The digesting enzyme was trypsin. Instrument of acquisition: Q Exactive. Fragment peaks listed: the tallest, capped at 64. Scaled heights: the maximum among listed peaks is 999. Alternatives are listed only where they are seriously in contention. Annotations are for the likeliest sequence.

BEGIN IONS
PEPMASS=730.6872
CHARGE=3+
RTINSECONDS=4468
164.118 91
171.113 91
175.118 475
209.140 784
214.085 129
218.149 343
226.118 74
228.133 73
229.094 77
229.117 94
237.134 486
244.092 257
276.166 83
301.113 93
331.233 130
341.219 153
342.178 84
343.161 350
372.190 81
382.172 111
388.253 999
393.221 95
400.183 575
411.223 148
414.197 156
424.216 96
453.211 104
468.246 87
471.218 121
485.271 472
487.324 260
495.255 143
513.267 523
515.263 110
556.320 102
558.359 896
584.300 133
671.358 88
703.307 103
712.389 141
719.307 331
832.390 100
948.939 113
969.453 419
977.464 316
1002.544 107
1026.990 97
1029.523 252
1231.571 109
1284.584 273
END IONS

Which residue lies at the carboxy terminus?
Arginine, symbol R.

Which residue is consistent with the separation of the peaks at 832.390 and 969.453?
gap=137.063; residue=histidine (H); residue mass=137.059

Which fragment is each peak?
m/z 175.118: y(1)
m/z 453.211: y(3)
m/z 719.307: y(5)
m/z 832.390: y(6)
m/z 969.453: y(7)
m/z 1284.584: y(10)
m/z 948.939: y(15)²⁺
m/z 977.464: y(16)²⁺
m/z 1026.990: y(17)²⁺
m/z 237.134: b(2)
m/z 393.221: b(4)
m/z 209.140: a(2)

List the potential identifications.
{"HVGVTQFHSLDHLHEYDR": 0.99}

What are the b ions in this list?
b2 and b4.

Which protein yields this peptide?
Ubiquitin carboxyl-terminal hydrolase 2 (UBP2, Q01476), residues 197 to 214.

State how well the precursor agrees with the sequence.
The computed m/z is 730.6874; the error is therefore -0.2 ppm.

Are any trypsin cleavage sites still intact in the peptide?
Missed cleavages: none.